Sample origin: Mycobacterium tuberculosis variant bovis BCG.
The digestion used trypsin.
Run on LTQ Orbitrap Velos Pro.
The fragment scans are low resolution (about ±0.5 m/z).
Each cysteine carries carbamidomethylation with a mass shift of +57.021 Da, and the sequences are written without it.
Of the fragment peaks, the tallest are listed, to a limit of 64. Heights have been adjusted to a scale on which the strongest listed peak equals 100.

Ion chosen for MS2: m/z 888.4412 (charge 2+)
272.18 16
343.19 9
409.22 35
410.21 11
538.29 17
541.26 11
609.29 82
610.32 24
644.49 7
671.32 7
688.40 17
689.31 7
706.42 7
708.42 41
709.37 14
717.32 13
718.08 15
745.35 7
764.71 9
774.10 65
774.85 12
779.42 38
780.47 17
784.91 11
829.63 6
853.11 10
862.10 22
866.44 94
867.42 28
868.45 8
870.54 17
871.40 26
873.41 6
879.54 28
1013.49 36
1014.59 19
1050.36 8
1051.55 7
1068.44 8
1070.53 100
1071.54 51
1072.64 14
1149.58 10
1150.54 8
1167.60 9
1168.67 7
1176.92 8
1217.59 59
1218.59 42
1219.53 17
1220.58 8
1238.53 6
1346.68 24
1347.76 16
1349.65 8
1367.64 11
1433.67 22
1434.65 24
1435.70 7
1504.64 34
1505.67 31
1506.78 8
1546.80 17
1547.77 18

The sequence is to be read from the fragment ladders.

The precursor is at m/z 888.4412, its charge is 2+, and its neutral mass is 1774.868 Da.

From the C-terminus, the y series, with water plus one proton (19.018) as its origin:
y2 272.18: +253.16 = a mass that would fit P + R
y3 409.22: +137.04 = H
y4 538.29: +129.07 = E
y5 609.29: +71.00 = A
y6 708.42: +99.13 = V
y7 779.42: +71.00 = A
y8 866.44: +87.02 = S
y9 1013.49: +147.05 = F
y10 1070.53: +57.04 = G
y11 1217.59: +147.06 = F
y12 1346.68: +129.09 = E
y13 1433.67: +86.99 = S
y14 1546.80: +113.13 = L/I
Remainder from the last y ion to MH+: 229.08 = a mass that would fit D + N, or K/Q + T

b series from the N-terminal end, starting value H+ (1.007):
b? 343.19: +342.18 = a mass that would fit R + W
b? 706.42: +363.23 = a stretch that the mass alone does not identify
b? 1068.44: +362.02 = a stretch that the mass alone does not identify
b? 1167.60: +99.16 = V
b? 1238.53: +70.93 = A
b? 1367.64: +129.11 = E
b? 1504.64: +137.00 = H
MH+ - H2O - last b ion: 253.22 = a mass that would fit P + R

Together the steps give [gap 229.08]LSEFGFSAVAEH[gap 253.16], with each open stretch written as its mass. Read L as L or I.

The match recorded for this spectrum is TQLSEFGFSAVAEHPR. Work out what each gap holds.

- TQ: calculated 229.106, observed 229.08
- PR: calculated 253.154, observed 253.16
The whole peptide comes to 1774.864 Da, against 1774.868 measured.

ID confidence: 0.99
Identified fragments: 272.18 -> y2; 343.19 -> b3; 409.22 -> y3; 410.21 -> y3 isotope; 538.29 -> y4; 541.26 -> b5-H2O; 609.29 -> y5; 610.32 -> y5 isotope; 688.40 -> b6-H2O; 706.42 -> b6; 708.42 -> y6; 709.37 -> y6 isotope; 717.32 -> y13^2+; 745.35 -> b7-H2O; 774.10 -> y14^2+; 779.42 -> y7; 780.47 -> y7 isotope; 866.44 -> y8; 867.42 -> y8 isotope; 879.54 -> prec-H2O^2+; 1013.49 -> y9; 1014.59 -> y9 isotope; 1050.36 -> b10-H2O; 1068.44 -> b10; 1070.53 -> y10; 1071.54 -> y10 isotope; 1149.58 -> b11-H2O; 1167.60 -> b11; 1168.67 -> b11 isotope; 1217.59 -> y11; 1218.59 -> y11 isotope; 1238.53 -> b12; 1346.68 -> y12; 1347.76 -> y12 isotope; 1349.65 -> b13-H2O; 1367.64 -> b13; 1433.67 -> y13; 1434.65 -> y13 isotope; 1504.64 -> b14; 1505.67 -> b14 isotope; 1546.80 -> y14; 1547.77 -> y14 isotope